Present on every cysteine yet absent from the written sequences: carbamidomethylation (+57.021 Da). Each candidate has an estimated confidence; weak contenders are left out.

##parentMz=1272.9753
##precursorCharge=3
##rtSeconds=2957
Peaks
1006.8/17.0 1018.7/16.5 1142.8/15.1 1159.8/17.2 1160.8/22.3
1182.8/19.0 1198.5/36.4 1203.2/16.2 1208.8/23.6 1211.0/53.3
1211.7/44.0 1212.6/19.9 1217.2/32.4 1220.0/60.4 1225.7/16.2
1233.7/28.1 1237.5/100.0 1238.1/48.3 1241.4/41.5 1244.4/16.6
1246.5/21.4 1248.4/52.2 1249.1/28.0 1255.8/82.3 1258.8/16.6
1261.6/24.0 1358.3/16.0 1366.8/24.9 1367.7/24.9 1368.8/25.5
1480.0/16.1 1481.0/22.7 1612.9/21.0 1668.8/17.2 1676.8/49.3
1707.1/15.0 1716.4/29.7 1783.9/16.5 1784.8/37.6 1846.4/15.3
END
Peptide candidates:
1. HLVDEPQNLIKQNCDQFEKLGEYGFQN[Deamidated]ALIVR | speculative
2. HLVDEPQNLIKQNCDQFEKLGEYGFQ[Deamidated]NALIVR | speculative
These differ only in where the modification sits.
Measured neutral mass: 3815.904 Da
Assigned peaks, taking the likeliest candidate:
  1018.7 y9
  1159.8 b10
  1225.7 b20^2
  1367.7 y12
  1368.8 y12 M+1
  1481.0 y13
  1676.8 y28^2
  1783.9 y30^2

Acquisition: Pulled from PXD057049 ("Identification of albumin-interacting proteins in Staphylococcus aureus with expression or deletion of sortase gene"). This one is from Staphylococcus aureus. Digestion of the proteins employed trypsin. MS2 spectra: CID, acquired on LTQ Orbitrap Elite. Fragment masses are of low resolution, good to about 0.5 m/z.